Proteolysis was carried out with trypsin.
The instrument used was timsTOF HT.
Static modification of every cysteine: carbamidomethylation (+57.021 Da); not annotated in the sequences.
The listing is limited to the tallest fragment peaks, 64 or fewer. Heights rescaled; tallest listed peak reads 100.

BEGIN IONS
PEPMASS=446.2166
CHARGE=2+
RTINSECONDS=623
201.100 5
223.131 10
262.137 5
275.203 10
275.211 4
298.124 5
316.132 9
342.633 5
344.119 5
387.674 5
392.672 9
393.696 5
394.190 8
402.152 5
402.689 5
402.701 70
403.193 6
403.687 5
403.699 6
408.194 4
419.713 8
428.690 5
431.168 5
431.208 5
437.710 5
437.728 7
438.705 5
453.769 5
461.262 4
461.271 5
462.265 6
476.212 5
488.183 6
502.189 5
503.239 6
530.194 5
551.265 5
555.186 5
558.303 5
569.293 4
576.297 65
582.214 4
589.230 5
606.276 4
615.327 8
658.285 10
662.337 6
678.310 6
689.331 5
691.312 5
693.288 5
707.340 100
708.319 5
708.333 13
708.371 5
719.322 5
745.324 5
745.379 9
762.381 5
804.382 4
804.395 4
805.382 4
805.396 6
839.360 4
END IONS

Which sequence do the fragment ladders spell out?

The precursor sits at m/z 446.2166 with charge 2+, so the neutral mass is 890.419 Da.

y series, C-terminal end first, starting from the mass of water plus a proton (19.018):
y2 275.211: +256.193 = maybe K + K
y 461.271: +186.060 = a gap, perhaps W, or A + D, or E + G
y 576.297: +115.026 = D
y 707.340: +131.043 = M
y 804.395: +97.055 = P
The whole peptide (MH+) lies 87.03 above the last y ion, matching S

b ladder, read from the N-terminal end, beginning with a proton (1.007):
b 316.132: +315.125 = a gap, perhaps E + W
b 488.183: +172.051 = a gap, perhaps D + G
b 745.324: +257.141 = a gap, perhaps E + K, or R + T
What is left from the last b ion to MH+ less water: 128.09 = K

Across the two ladders, b 488.183 to the complement of y 461.271: 57.02 = G
Across the two ladders, b 488.183 to the complement of y 275.211: 129.04 = E
Across the two ladders, b 745.324 to the complement of y 275.211: 128.10 = K

The spectrum matches SPMDGEKK, whose calculated mass is 890.417 Da.

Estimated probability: 99%
Peak labels: y6 (707.340); y7++ (402.701); y5 (576.297); internal PMDGEK (658.285); b3 (316.132); y7-NH3++ (394.190); b5 (488.183); b7 (745.324); b3-H2O (298.124); y6-H2O (689.331); precursor-NH3++ (437.710); y7-H2O++ (393.696); y4 (461.271); internal PMDGE (530.194); y7 (804.395); y2 (275.211)